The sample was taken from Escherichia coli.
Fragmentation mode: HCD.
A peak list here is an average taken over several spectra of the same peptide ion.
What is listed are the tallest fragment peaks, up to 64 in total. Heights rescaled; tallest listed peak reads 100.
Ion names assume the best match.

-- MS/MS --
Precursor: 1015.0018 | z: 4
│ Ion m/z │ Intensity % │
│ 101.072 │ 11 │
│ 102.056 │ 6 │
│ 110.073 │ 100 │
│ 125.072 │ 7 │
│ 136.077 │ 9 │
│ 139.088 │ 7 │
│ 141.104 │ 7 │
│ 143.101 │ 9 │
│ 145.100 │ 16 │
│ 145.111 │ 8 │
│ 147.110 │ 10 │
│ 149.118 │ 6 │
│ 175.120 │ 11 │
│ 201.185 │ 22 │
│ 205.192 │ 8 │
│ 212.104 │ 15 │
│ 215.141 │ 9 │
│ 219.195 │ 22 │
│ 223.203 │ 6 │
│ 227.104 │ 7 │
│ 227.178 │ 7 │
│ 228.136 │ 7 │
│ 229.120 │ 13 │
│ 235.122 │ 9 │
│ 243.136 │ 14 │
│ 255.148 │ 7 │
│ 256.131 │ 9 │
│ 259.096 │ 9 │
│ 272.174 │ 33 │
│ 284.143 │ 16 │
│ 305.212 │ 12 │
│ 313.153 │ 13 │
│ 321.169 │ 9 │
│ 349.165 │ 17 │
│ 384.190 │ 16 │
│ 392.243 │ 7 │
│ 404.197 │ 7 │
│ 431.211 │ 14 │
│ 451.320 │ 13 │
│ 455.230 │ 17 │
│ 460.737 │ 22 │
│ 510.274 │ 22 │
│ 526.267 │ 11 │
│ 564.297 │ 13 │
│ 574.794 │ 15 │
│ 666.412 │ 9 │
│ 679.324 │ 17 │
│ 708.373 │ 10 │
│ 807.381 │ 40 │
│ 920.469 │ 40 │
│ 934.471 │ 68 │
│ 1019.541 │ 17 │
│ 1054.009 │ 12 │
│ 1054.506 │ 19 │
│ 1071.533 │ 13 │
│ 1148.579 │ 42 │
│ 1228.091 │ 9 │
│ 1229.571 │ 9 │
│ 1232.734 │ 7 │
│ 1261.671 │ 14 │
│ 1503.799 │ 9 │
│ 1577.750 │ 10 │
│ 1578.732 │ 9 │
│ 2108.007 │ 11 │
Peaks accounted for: 175.120 = y1 +R, 272.174 = y2 +P, 708.373 = y6, 934.471 = y8 +PE, 1071.533 = y9 +H, 1054.009 = y17++, 1228.091 = y20++ +PNH, 392.243 = b1 +(+304.21)-S, 564.297 = b3 +GD, 679.324 = b4 +D, 807.381 = b5 +Q, 920.469 = b6 +L, 1019.541 = b7 +V, 1148.579 = b8 +E, 1261.671 = b9 +I, 1503.799 = b11 +IE, 255.148 = y2-NH3, 1054.506 = y9-NH3, 212.104 = internal PN, 215.141 = internal EI-CO, 227.104 = internal PE, 227.178 = internal II, 229.120 = internal VE, 235.122 = internal HP, 243.136 = internal EI, 284.143 = internal PW, 349.165 = internal PNH, 431.211 = internal PWF, 101.072 = imm Q, 102.056 = imm E, 110.073 = imm H, 305.212 = tag ion
Peptide call: (+304.21)-SGDDQLVEIIEVPNHPWFVAC(+57.02)QFHPEFTSTPR [99%]
Molecular formula: C177[13C]7H270N47[15N]O54S
Cleavages seen: 16 of 31
Protein: CTP synthase (pyrG, P0A7E5)
Location: 492-523
Organism: Escherichia coli
Residues whose order the peaks leave open: G2-D3, I10-E11, P13-H15, P16-F23, P25-E26, F27-T30